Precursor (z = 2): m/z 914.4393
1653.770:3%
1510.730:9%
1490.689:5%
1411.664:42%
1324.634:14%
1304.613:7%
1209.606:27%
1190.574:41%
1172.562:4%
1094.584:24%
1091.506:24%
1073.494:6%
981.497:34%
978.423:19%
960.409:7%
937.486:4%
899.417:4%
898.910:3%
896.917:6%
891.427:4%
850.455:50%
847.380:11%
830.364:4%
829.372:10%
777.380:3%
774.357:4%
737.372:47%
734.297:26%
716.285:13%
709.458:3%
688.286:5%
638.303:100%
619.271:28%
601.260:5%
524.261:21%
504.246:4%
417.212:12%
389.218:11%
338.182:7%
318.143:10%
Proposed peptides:
1) PGYVSDDLMLVNWYR, 99%
PTMs: none; Chemical formula: C84H122N20O24S; Calculated monoisotopic mass: 1826.8662 Da; Matched intensity: 94%; Bonds covered: 12 of 14; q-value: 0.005; Measured neutral mass: 1826.864 Da; Residues the ladder does not order: P1-Y3
Assigned peaks: b3 at 318.14, y2 at 338.18, a4 at 389.22, b4 at 417.21, b5 at 504.25, y3 at 524.26, b6-H2O at 601.26, b6 at 619.27, y4 at 638.30, b7-H2O at 716.29, b7 at 734.30, y5 at 737.37, b8-H2O at 829.37, b8 at 847.38, y6 at 850.46, b9-H2O at 960.41, b9 at 978.42, y7 at 981.50, b10-H2O at 1073.49, b10 at 1091.51, y8 at 1094.58, b11-H2O at 1172.56, b11 at 1190.57, y9 at 1209.61, b12 at 1304.61, y10 at 1324.63, y11 at 1411.66, b13 at 1490.69, y12 at 1510.73, b14 at 1653.77

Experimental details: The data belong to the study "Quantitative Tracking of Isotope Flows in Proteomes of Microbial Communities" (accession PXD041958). Experimental condition: organism: acid mine drainage microbial community; material: biofilm; time: time point 0; setting: laboratory bioreactor, 40 °C, aerobic. The proteins underwent trypsin digestion. The fragmentation method was CID, and the measurements were made on LTQ Orbitrap Velos.